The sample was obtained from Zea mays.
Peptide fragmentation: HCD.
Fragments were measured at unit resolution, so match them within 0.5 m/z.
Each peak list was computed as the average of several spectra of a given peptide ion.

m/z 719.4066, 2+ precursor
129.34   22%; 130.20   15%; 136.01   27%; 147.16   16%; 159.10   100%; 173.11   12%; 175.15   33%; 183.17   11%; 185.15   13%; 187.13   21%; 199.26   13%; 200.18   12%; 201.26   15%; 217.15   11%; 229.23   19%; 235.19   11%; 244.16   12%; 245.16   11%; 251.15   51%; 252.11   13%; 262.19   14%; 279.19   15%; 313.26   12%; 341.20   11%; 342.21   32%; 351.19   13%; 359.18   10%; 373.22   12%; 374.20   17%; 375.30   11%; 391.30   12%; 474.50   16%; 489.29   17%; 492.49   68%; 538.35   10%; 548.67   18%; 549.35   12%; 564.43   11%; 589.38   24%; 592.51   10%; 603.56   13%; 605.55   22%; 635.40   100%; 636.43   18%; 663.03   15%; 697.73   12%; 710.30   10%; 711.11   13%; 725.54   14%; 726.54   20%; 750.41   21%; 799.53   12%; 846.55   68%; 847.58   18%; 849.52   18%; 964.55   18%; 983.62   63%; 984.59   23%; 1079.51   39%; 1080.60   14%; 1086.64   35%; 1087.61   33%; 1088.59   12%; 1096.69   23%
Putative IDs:
* LDILHQELTSIR (prob. 0.98)
Modified residues: none
Explained intensity: 33%
Cleavages seen: 8 of 11
Peak assignments:
y8 2+	492.49
y7	846.55
y8	983.62
y1	175.15
b3	342.21
y5	589.38
y8 M+1	984.59
y9	1096.69
y10 2+	605.55
b2	229.23
y7 M+1	847.58
b7	849.52
y11 2+	663.03
a2	201.26
a5	564.43
y3	375.30
b5	592.51